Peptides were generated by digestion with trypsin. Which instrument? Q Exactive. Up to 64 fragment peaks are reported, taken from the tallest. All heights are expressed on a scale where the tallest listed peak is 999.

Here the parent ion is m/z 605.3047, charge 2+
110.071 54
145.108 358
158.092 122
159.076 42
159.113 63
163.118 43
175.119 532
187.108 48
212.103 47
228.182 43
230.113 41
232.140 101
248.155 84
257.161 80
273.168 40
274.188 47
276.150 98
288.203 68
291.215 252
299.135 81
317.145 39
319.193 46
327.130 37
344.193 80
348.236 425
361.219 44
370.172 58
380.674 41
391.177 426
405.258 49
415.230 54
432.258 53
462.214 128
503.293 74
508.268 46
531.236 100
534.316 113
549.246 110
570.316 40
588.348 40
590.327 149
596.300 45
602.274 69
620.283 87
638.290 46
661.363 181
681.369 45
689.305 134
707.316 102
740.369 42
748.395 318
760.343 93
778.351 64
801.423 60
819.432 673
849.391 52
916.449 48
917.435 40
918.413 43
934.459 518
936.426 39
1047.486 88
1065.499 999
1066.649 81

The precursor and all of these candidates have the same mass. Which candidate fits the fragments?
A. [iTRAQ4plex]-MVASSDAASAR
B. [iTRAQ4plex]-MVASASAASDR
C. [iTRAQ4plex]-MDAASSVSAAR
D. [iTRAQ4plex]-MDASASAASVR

The answer is [iTRAQ4plex]-MDASASAASVR, option D. Ion types: b and y; matched: 3 for A, 3 for B, 11 for C and 19 for D.

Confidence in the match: 0.99
Ion assignments:
* 145.108 = whole tag
* 158.092 = y1-17
* 159.076 = internal AS
* 159.113 = internal SV-28
* 175.119 = y1
* 187.108 = internal SV
* 212.103 = internal ASA-18
* 230.113 = internal ASA
* 248.155 = a1
* 257.161 = y2-17
* 274.188 = y2
* 276.150 = b1
* 317.145 = internal ASAS
* 344.193 = y3-17
* 361.219 = y3
* 391.177 = b2
* 415.230 = y4-17
* 432.258 = y4
* 462.214 = b3
* 503.293 = y5
* 531.236 = b4-18
* 549.246 = b4
* 590.327 = y6
* 596.300 = prec-18^2+
* 602.274 = b5-18
* 620.283 = b5
* 661.363 = y7
* 689.305 = b6-18
* 707.316 = b6
* 748.395 = y8
* 760.343 = b7-18
* 778.351 = b7
* 801.423 = y9-18
* 819.432 = y9
* 849.391 = b8
* 916.449 = y10-18
* 917.435 = y10-17
* 918.413 = b9-18
* 934.459 = y10
* 936.426 = b9